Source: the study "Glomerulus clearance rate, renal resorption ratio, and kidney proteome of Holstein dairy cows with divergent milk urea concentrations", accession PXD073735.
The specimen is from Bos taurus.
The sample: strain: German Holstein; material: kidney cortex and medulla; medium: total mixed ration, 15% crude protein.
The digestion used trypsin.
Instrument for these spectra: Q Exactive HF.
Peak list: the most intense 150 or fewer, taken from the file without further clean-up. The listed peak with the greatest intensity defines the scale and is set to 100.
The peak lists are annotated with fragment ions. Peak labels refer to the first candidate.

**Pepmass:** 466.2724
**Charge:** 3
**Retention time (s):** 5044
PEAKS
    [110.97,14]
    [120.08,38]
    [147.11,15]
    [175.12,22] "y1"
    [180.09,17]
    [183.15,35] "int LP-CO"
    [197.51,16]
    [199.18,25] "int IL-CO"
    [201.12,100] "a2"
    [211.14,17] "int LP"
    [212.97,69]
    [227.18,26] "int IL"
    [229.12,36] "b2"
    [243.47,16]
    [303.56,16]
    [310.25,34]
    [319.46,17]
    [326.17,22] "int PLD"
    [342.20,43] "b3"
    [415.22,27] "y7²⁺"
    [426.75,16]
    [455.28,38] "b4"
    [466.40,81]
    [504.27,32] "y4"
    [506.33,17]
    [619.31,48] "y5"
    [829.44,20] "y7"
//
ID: DILILPLDLTDR (near certain)
Calculated mass: 1395.7973 Da
Intensity explained: 57%
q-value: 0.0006
From protein: Dehydrogenase/reductase 7 (DHRS7, A0AAA9SJP4)
Residues: 104-115
Order not fixed by the main ion series: D1-I2, P6-L7, L9-D11